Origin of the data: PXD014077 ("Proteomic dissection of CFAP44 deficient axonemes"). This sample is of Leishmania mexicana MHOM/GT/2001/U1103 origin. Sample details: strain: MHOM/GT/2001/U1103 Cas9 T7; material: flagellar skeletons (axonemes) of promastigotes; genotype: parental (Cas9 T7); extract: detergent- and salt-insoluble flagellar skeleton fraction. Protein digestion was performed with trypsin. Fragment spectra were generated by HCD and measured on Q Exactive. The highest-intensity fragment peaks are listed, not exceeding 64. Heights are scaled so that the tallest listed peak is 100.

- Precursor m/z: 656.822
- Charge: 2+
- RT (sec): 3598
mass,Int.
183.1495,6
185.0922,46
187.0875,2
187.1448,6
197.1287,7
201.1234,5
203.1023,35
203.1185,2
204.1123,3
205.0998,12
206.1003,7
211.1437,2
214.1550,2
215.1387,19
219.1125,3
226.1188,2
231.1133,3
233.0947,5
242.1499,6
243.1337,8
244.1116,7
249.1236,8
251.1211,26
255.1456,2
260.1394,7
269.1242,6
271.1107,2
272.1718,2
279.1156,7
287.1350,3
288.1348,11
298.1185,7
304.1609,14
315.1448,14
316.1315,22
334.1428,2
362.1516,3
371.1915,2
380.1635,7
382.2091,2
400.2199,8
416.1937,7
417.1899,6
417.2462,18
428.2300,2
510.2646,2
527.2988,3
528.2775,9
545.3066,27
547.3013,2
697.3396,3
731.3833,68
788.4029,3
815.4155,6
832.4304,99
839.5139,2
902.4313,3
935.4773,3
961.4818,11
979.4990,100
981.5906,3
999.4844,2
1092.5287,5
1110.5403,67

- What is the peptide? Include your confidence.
  1. TTMFTWQLER (0.99)

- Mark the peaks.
  979.4990 -> y7 | 832.4304 -> y6 | 731.3833 -> y5 | 1110.5403 -> y8 | 185.0922 -> b2-H2O | 203.1023 -> b2 | 545.3066 -> y4 | 251.1211 -> internal-MF-CO | 316.1315 -> b3-H2O | 215.1387 -> internal-LE-CO | 417.2462 -> y3 | 304.1609 -> y2 | 315.1448 -> internal-WQ | 205.0998 -> internal-TM-CO | 288.1348 -> internal-TW | 961.4818 -> y7-H2O | 528.2775 -> y4-NH3 | 400.2199 -> y3-NH3 | 249.1236 -> internal-FT | 243.1337 -> internal-LE | 416.1937 -> internal-TWQ | 279.1156 -> internal-MF | 260.1394 -> internal-TW-CO | 380.1635 -> internal-TMF | 242.1499 -> internal-QL | 1092.5287 -> y8-H2O | 233.0947 -> internal-TM | 231.1133 -> internal-FT-H2O | 362.1516 -> internal-TMF-H2O | 287.1350 -> y2-NH3 | 527.2988 -> y4-H2O | 334.1428 -> b3 | 371.1915 -> internal-QLE | 214.1550 -> internal-QL-CO | 428.2300 -> internal-WQL

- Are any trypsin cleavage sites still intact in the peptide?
  None present.

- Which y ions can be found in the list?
  y2, y3, y4, y5, y6, y7 and y8.

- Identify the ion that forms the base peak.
  Peak at m/z 979.4990, assigned y7: the last 7 residues (FTWQLER), charge 1+.